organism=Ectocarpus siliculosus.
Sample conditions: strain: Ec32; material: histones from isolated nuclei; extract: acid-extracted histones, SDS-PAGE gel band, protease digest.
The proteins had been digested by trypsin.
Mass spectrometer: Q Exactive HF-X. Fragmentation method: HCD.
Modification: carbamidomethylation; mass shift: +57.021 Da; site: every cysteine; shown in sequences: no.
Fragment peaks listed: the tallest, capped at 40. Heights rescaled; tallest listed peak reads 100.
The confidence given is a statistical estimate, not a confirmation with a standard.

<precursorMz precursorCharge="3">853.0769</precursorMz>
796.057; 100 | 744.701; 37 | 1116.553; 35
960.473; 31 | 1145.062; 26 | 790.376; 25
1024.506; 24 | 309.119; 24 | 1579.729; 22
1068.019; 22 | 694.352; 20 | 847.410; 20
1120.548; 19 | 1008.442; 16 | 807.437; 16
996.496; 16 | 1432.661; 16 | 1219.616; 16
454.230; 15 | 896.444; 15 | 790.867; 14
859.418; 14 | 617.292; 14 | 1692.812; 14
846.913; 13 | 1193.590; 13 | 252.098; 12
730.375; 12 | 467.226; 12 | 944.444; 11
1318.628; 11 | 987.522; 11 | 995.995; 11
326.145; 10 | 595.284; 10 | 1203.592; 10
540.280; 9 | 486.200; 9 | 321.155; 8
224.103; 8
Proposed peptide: GNPGPSGAGAVIFNDSEKELYSGYK (99%)
Modifications: none; Molecular formula: C113H169N29O39; Precursor mass error: -1.7 ppm; Bonds covered: 19 of 24; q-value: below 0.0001; Source protein: Ribonuclease H (Esi_0039_0081, D7FZY9); Location: 56-80; Taxon: Ectocarpus siliculosus
What each peak is: 796.057 = y23+++, 1116.553 = y9, 960.473 = y17++, 1145.062 = y22++, 790.376 = y13++, 1024.506 = y19++, 309.119 = b4-NH3, 1579.729 = y13, 1068.019 = y20++, 847.410 = parent-NH3+++, 996.496 = y18++ 13C, 1432.661 = y12, 454.230 = y4, 896.444 = y15++, 859.418 = y7, 617.292 = y5, 1692.812 = y14, 846.913 = y14++, 1193.590 = y23++, 252.098 = b3-NH3, 730.375 = y6, 467.226 = internal-PGPSGA, 1318.628 = y11, 987.522 = y8, 995.995 = y18++, 326.145 = b4, 1203.592 = y10